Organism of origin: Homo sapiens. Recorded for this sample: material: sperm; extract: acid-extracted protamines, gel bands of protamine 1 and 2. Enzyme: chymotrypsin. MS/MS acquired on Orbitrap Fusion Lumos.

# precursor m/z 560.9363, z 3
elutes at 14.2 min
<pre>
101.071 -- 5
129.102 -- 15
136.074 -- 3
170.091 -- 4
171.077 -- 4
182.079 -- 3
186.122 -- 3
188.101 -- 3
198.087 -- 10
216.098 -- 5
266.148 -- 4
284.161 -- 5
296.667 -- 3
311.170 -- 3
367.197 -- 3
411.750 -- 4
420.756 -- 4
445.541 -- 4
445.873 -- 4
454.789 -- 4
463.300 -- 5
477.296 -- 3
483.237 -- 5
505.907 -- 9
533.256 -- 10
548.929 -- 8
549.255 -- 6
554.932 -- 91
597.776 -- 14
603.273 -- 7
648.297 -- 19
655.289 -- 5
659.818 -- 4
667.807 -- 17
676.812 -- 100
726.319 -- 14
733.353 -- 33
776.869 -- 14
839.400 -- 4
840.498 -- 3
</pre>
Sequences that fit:
  QSIGTENTEENRRF - very strong, 99%
Mods: none | Mass error: +0.4 ppm | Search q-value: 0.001
Labelled peaks:
101.07 a1
188.10 a2
198.09 b2-18
216.10 b2
296.67 y4^2+
311.17 b3-18
533.26 y8^2+
554.93 precursor-18^3+
597.78 y9^2+
648.30 y10^2+
667.81 y11-18^2+
676.81 y11^2+
733.35 y12^2+
776.87 y13^2+